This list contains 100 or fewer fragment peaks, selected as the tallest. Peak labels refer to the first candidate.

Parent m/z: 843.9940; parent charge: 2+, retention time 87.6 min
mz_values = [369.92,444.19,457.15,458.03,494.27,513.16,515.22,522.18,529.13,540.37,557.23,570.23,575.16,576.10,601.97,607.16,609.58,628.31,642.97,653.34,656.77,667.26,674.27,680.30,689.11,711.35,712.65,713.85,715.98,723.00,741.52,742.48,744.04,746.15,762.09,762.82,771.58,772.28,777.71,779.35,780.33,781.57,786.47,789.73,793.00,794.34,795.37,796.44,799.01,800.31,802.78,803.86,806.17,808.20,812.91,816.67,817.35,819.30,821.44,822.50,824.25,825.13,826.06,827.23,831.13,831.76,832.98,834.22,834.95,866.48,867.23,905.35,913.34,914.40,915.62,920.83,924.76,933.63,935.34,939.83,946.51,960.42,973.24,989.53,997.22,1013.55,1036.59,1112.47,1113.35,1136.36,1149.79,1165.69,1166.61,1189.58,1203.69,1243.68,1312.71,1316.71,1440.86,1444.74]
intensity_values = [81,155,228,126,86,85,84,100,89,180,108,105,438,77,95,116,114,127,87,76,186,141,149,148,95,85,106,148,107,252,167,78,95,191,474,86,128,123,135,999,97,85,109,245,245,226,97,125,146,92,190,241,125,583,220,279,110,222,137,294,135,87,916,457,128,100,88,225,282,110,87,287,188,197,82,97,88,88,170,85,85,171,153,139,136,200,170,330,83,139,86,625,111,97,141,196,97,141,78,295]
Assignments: y4+ 444.19 | y5+ +L 557.23 | y6+ +A 628.31 | y7+ +L 741.52 | y11+ 1165.69 | y12+ +F 1312.71 | y14+ +GA 1440.86 | b5+ 522.18 | b9+ 946.51 | b12+ +LAL 1243.68 | y5-NH3+ 540.37 | b11-H2O+ 1112.47 | a5+ 494.27 | prec-H2O++ 834.95 | y7+ 13C 742.48 | b11-H2O+ 13C 1113.35 | y11+ 13C 1166.61
Top candidate: FVGAFPEVVLALPSLK
P(correct): 99%
Molecular formula: C83H131N17O20 | Intensity explained: 16% | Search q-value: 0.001 | Neutral mass: 1685.973 Da

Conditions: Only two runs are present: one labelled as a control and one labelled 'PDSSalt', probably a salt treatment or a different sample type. Proteolysis: trypsin. Precursors were fragmented using CID. Fragment tolerance: 0.5 m/z.